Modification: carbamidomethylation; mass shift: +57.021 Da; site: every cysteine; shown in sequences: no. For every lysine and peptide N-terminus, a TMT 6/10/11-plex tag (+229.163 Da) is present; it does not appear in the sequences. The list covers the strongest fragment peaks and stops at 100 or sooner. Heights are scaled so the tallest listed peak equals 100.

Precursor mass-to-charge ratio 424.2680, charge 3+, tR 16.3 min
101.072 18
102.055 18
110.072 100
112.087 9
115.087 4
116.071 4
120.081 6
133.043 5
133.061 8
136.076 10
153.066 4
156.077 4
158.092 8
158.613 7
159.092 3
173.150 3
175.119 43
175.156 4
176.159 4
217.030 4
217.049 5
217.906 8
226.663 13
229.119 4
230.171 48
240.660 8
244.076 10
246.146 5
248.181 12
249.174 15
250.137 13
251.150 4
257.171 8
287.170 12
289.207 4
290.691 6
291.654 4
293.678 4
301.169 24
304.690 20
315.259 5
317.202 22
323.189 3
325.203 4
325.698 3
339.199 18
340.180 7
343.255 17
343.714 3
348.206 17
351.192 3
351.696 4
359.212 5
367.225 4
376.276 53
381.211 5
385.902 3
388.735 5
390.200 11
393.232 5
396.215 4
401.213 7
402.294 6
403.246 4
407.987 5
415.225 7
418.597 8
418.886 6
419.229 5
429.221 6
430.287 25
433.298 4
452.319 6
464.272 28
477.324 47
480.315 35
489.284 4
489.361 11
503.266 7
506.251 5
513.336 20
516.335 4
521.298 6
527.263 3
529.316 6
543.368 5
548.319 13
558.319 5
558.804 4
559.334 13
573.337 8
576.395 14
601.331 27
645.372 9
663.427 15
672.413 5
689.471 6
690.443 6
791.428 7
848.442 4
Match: LHQSVTK - 0.98
Error: +0.9 ppm | Stretches of unproven order: none
Peak annotations: 101.072 = immonium Q | 110.072 = immonium H | 230.171 = cleaved tag | 240.660 = b(2)++ | 304.690 = b(3)++ | 315.259 = a(1) | 339.199 = b(4)-H2O++ | 343.255 = b(1) | 348.206 = b(4)++ | 376.276 = y(1) | 388.735 = b(5)-H2O++ | 418.597 = parent-NH3+++ | 452.319 = a(2) | 477.324 = y(2) | 480.315 = b(2) | 576.395 = y(3) | 663.427 = y(4)

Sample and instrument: The sample under study is from Rattus norvegicus. Adenohypophysis lysed in 8 M urea, reduced, alkylated, trypsin digested, TMT labelled, high-pH reverse-phase fractionated, IMAC phosphopeptide enrichment; EASY-nLC 1200 nanoLC coupled to Q Exactive HF-X, DDA, MaxQuant. Sample details: material: adenohypophysis; multiplexed conditions: negative control and GnRH (gonadorelin) treated. enzyme=trypsin. Frag. method: HCD.